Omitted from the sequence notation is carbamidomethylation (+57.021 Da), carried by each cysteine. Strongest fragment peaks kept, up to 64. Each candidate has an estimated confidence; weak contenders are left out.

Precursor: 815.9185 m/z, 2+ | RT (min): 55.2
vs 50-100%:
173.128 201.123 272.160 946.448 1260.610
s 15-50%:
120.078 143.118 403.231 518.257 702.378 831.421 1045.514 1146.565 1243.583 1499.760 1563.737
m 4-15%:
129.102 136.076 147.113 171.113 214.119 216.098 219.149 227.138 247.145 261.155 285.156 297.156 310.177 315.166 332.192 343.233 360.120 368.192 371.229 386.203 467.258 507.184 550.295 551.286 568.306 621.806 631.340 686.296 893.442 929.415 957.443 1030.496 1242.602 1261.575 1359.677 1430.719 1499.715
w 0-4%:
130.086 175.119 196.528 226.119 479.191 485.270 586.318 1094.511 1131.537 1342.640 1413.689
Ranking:
  SIAVNTVDEALDAANK	very strong
Molecular formula: C68H115N19O27 | Monoisotopic mass: 1629.8210 Da | Cleavages seen: 14 of 15 | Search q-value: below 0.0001 | From protein: Carbamoyl phosphate synthase arginine-specific large chain, mitochondrial (SMACR_04331, A0A8S9A1H8) | Position in protein: 193-208 | Neutral mass: 1629.822 Da | Residues the ladder does not order: S1-I2
Assignments:
* 129.102 = y1-H2O+
* 130.086 = y1-NH3+
* 143.118 = internal AV-CO
* 147.113 = y1+
* 171.113 = internal AV
* 173.128 = a2+
* 201.123 = b2+
* 214.119 = internal VN
* 216.098 = internal NT
* 261.155 = y2+
* 272.160 = b3+
* 285.156 = internal AVN
* 315.166 = y3-NH3+
* 332.192 = y3+
* 343.233 = a4+
* 371.229 = b4+
* 386.203 = y4-NH3+
* 403.231 = y4+
* 467.258 = b5-H2O+
* 485.270 = b5+
* 518.257 = y5+
* 568.306 = b6-H2O+
* 586.318 = b6+
* 621.806 = y12-H2O++
* 631.340 = y6+
* 702.378 = y7+
* 831.421 = y8+
* 929.415 = y9-NH3+
* 946.448 = y9+
* 1045.514 = y10+
* 1146.565 = y11+
* 1242.602 = y12-H2O+
* 1243.583 = y12-NH3+
* 1260.610 = y12+
* 1342.640 = y13-NH3+
* 1359.677 = y13+
* 1413.689 = y14-NH3+
* 1430.719 = y14+

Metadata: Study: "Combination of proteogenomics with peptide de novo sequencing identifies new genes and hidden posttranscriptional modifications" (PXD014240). The sample is from Sordaria macrospora. Sample conditions: strain: R19027 (wild type); genotype: wild type; genome: PRJNA391581; material: mycelium; time: 7 days; medium: BMM liquid medium; method: trypsin digestion, pH 8. The enzyme used for digestion was trypsin.